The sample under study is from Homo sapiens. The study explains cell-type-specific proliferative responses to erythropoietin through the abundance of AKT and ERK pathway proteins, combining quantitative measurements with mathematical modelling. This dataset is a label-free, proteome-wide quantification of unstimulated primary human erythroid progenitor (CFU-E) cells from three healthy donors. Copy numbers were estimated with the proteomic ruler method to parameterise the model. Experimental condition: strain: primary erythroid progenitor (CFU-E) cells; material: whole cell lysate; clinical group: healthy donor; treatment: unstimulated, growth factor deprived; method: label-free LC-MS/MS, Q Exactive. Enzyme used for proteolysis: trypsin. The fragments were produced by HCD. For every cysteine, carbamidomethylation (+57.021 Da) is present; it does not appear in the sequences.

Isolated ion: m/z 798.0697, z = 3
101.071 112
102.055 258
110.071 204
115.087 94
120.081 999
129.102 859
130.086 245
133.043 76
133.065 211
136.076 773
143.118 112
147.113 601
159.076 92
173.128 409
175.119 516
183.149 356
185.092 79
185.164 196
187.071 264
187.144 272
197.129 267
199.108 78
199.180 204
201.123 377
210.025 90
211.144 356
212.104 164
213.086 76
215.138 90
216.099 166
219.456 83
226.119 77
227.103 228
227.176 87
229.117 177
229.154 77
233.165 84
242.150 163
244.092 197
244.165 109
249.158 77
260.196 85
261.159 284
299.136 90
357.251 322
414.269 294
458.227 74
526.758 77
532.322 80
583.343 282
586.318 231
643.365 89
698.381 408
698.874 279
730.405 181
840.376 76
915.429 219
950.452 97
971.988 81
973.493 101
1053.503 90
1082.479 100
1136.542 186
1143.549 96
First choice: N[Deamidated]ALKQETEVELYNEFPEPIK
Confidence: very likely, 95%
Elemental formula: C108H166N24O37
Bonds covered: 10 of 19
Protein match: Ras-related protein Rab-7a (RAB7A, P51149)
Species: Homo sapiens
Order taken from the database: N1-A2, L3-E8, V9-E10, N13-E14, P16-E17
Marked peaks:
101.071 112 imm Q
102.055 258 imm E
110.071 204 ?
115.087 94 ?
120.081 999 imm F
129.102 859 y1-H2O
130.086 245 y1-NH3
133.043 76 ?
133.065 211 ?
136.076 773 imm Y
143.118 112 ?
147.113 601 y1
159.076 92 a2
173.128 409 ?
175.119 516 ?
183.149 356 ?
185.092 79 ?
185.164 196 ?
187.071 264 b2
187.144 272 ?
197.129 267 ?
199.108 78 ?
199.180 204 ?
201.123 377 ?
210.025 90 ?
211.144 356 ?
212.104 164 ?
213.086 76 ?
215.138 90 ?
216.099 166 ?
219.456 83 ?
226.119 77 ?
227.103 228 ?
227.176 87 ?
229.117 177 ?
229.154 77 ?
233.165 84 ?
242.150 163 ?
244.092 197 ?
244.165 109 ?
249.158 77 ?
260.196 85 y2
261.159 284 ?
299.136 90 ?
357.251 322 y3
414.269 294 ?
458.227 74 b8^2+
526.758 77 ?
532.322 80 ?
583.343 282 y5
586.318 231 ?
643.365 89 ?
698.381 408 ?
698.874 279 ?
730.405 181 y6
840.376 76 ?
915.429 219 b8
950.452 97 ?
971.988 81 ?
973.493 101 y8
1053.503 90 ?
1082.479 100 ?
1136.542 186 y9
1143.549 96 b10